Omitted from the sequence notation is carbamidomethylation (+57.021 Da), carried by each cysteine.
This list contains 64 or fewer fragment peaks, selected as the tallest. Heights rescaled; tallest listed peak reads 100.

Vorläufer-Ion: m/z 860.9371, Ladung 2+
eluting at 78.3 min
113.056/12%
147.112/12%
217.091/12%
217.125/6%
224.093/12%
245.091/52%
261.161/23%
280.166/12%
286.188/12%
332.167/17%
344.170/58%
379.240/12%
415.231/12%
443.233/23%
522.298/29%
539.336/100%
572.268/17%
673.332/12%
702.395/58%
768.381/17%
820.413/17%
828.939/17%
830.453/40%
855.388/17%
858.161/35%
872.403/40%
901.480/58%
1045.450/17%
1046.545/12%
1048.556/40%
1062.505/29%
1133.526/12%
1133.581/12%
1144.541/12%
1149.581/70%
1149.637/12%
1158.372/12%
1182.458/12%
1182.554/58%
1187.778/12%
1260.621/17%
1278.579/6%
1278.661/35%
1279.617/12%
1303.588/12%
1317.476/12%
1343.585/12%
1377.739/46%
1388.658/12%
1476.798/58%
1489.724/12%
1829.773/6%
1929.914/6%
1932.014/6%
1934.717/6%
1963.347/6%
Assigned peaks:
- 539.336: y5
- 702.395: y6 +Y
- 830.453: y7 +Q
- 901.480: y8 +A
- 1048.556: y9 +F
- 1278.661: y11 +ET
- 1377.739: y12 +V
- 1476.798: y13 +V
- 245.091: b2 +PM[Oxidation]
- 344.170: b3 +V
- 443.233: b4 +V
- 572.268: b5 +E
- 673.332: b6 +T
- 1182.554: b10
- 1279.617: b11 +P
- 1489.724: b13 +PL
- 522.298: y5-NH3
- 1260.621: y11-H2O
- 280.166: b3-CH4SO
- 828.939: p-CH4SO++
Peptide matches:
1. PM[Oxidation]VVETFAQYPPLGR - 0.95
Calculated mass: 1719.8654 Da | Precursor error: -3.4 ppm | Matched intensity: 58% | Cleavages seen: 11 of 14 | Measured neutral mass: 1719.860 Da | Order taken from the database: P1-M2, P12-L13, G14-R15

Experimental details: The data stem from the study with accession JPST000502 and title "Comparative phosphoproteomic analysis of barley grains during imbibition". The study asks how after-ripening, which reduces grain dormancy, changes phosphosignaling in barley embryos during water imbibition. Freshly harvested and after-ripened half-grains were imbibed for 0, 1, 3 and 10 h, and the phosphoproteomes of the dissected embryos were compared. The sample: organism: Hordeum vulgare; strain: Golden Promise; material: embryo; extract: phosphopeptide enrichment (HAMMOC, titania). The peptides result from digestion with trypsin. The peptides were measured on TripleTOF 5600.